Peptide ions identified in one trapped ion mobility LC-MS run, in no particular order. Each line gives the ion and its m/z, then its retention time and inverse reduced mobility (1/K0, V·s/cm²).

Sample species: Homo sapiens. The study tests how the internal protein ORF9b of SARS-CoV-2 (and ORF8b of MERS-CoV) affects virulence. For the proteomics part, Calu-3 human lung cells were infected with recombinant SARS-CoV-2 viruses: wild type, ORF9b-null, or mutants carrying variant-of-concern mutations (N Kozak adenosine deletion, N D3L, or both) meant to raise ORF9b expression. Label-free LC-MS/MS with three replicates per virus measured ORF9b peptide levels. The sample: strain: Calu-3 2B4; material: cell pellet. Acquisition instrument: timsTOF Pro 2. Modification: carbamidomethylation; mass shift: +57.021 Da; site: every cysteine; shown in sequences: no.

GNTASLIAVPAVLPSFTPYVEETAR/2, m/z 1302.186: 53.3 min, 1/K0 1.386
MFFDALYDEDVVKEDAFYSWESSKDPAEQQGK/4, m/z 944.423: 49.9 min, 1/K0 1.104
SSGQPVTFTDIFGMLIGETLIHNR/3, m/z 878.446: 58.5 min, 1/K0 1.078
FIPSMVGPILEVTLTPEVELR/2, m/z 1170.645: 56.8 min, 1/K0 1.303
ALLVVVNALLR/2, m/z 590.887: 50.4 min, 1/K0 0.961
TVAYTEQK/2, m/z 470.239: 9.2 min, 1/K0 0.807
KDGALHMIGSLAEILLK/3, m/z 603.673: 51.0 min, 1/K0 0.845
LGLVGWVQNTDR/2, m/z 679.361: 40.5 min, 1/K0 0.983
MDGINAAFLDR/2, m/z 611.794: 38.9 min, 1/K0 0.905
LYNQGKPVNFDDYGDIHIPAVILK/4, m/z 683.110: 44.8 min, 1/K0 0.958
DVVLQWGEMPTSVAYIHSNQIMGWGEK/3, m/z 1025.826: 50.8 min, 1/K0 1.083
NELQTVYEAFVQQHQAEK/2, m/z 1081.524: 42.9 min, 1/K0 1.291
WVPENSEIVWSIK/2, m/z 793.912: 44.1 min, 1/K0 1.097
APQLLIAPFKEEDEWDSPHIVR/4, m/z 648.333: 43.8 min, 1/K0 0.898
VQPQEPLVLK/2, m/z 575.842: 29.1 min, 1/K0 0.883
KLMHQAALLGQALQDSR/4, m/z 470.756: 29.7 min, 1/K0 0.831
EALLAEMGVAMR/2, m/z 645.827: 43.2 min, 1/K0 0.952
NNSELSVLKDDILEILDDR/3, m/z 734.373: 54.3 min, 1/K0 0.903
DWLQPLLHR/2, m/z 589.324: 41.2 min, 1/K0 0.917
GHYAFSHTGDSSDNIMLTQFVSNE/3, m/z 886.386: 41.8 min, 1/K0 0.967
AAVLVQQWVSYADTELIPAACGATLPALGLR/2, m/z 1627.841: 57.3 min, 1/K0 1.535
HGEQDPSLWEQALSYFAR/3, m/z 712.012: 51.8 min, 1/K0 0.966
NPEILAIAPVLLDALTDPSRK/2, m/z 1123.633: 56.1 min, 1/K0 1.396
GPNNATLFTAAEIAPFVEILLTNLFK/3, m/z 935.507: 58.6 min, 1/K0 1.149
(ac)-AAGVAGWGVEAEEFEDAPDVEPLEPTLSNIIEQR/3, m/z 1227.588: 57.8 min, 1/K0 1.223
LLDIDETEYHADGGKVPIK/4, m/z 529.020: 33.3 min, 1/K0 0.859
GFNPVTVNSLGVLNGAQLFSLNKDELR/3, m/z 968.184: 51.2 min, 1/K0 1.189
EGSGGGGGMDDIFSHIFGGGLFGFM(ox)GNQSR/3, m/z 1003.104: 55.5 min, 1/K0 1.042
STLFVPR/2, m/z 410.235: 26.0 min, 1/K0 0.754
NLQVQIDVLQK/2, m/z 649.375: 38.8 min, 1/K0 0.957
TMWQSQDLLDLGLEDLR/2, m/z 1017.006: 53.2 min, 1/K0 1.190
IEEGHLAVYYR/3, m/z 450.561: 25.3 min, 1/K0 0.762
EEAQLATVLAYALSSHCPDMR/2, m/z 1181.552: 49.7 min, 1/K0 1.422
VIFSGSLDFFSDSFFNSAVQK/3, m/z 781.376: 55.2 min, 1/K0 0.965
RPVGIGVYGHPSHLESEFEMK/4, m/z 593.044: 31.3 min, 1/K0 0.918
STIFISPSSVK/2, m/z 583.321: 33.1 min, 1/K0 0.891
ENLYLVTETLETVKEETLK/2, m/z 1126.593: 50.4 min, 1/K0 1.321
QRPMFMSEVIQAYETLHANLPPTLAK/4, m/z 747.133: 52.0 min, 1/K0 0.988
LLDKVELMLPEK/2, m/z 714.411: 39.9 min, 1/K0 1.030
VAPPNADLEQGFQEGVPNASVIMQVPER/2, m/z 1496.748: 47.2 min, 1/K0 1.438
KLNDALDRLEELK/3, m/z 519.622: 35.1 min, 1/K0 0.833
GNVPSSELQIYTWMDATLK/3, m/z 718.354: 51.3 min, 1/K0 0.951
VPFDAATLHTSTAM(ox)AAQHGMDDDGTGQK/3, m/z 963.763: 29.7 min, 1/K0 1.044
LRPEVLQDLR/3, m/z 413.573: 29.5 min, 1/K0 0.742
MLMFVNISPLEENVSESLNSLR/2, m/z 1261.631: 55.4 min, 1/K0 1.323
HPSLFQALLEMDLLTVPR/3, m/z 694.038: 56.5 min, 1/K0 0.956
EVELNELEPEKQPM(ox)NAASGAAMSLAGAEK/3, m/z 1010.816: 39.0 min, 1/K0 1.194
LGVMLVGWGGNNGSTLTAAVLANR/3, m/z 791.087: 51.3 min, 1/K0 1.065
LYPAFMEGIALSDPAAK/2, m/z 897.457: 48.4 min, 1/K0 1.125
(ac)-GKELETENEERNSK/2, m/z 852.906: 37.5 min, 1/K0 1.071
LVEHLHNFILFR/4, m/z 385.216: 38.2 min, 1/K0 0.774
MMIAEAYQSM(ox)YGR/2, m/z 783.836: 32.5 min, 1/K0 1.028
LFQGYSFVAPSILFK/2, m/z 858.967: 52.2 min, 1/K0 1.120
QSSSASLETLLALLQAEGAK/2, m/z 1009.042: 53.9 min, 1/K0 1.292
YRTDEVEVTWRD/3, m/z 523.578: 28.4 min, 1/K0 0.760
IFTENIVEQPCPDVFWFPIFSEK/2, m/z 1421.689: 57.2 min, 1/K0 1.379
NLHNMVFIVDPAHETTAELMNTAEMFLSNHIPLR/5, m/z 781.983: 55.7 min, 1/K0 0.994
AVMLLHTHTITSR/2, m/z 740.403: 21.5 min, 1/K0 1.020
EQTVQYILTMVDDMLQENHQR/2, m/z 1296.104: 56.5 min, 1/K0 1.477
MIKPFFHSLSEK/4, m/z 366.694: 27.9 min, 1/K0 0.741
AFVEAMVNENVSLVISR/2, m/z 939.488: 47.6 min, 1/K0 1.149
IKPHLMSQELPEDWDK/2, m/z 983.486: 32.4 min, 1/K0 1.154
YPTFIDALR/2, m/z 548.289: 42.2 min, 1/K0 0.882
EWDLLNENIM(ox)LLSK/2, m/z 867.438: 50.7 min, 1/K0 1.095
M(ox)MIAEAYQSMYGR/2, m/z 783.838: 35.9 min, 1/K0 1.047
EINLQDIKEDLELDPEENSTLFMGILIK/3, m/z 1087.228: 55.8 min, 1/K0 1.259
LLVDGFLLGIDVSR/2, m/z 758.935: 53.4 min, 1/K0 1.034
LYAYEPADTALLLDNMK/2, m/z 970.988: 47.7 min, 1/K0 1.180